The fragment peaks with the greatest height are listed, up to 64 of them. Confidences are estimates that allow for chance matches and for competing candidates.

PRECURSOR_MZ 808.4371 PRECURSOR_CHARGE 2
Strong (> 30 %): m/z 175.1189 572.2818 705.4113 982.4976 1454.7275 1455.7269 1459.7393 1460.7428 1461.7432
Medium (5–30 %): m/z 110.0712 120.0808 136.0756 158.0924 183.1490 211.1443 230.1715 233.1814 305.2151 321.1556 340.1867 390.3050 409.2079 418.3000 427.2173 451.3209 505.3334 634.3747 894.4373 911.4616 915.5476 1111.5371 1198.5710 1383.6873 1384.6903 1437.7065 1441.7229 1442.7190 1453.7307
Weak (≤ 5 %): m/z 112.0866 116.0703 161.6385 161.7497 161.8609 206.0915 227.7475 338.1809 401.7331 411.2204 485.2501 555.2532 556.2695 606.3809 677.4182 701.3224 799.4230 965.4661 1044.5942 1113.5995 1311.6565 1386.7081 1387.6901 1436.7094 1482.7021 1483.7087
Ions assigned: 705.41 (b4), 572.28 (y4), 982.50 (y8), 175.12 (y1), 1198.57 (y10), 634.37 (b3), 911.46 (y7), 418.30 (b1), 136.08 (imm(Y)), 120.08 (imm(F)), 305.22 (whole tag), 340.19 (internal-PLE), 390.31 (a1), 321.16 (y2-17), 894.44 (y7-17), 1111.54 (y9), 183.15 (internal-PL-28), 505.33 (b2), 427.22 (internal-PLES), 211.14 (internal-PL), 915.55 (b6), 158.09 (y1-17), 1044.59 (b7), 606.38 (a3), 701.32 (y5), 485.25 (y3), 677.42 (a4), 338.18 (y2), 556.27 (y9^2+), 112.09 (imm(R-17)), 1113.60 (b8-18), 965.47 (y8-17), 555.25 (y4-17), 411.22 (internal-EAPL), 799.42 (parent-18^2+)
Peptide call: [TMTpro]-LSEAPLESFYR (prob. 0.99)
Mods: a TMTpro tag on the N-terminus
Elemental formula: C68[13C]7H115N15[15N]2O22
Mass error: +1.1 ppm
Backbone bonds with an ion: 9 of 10
Species: Homo sapiens
Measured neutral mass: 1614.860 Da
Order taken from the database: P5-L6

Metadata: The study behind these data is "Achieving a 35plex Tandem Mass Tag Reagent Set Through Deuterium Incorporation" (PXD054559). This sample is of Homo sapiens origin. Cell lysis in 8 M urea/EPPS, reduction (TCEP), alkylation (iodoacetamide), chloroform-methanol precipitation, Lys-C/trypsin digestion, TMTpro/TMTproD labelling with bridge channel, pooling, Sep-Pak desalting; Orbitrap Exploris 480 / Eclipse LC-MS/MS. Conditions of this sample: material: cells. Protease for the digest: trypsin. The fragmentation method was HCD.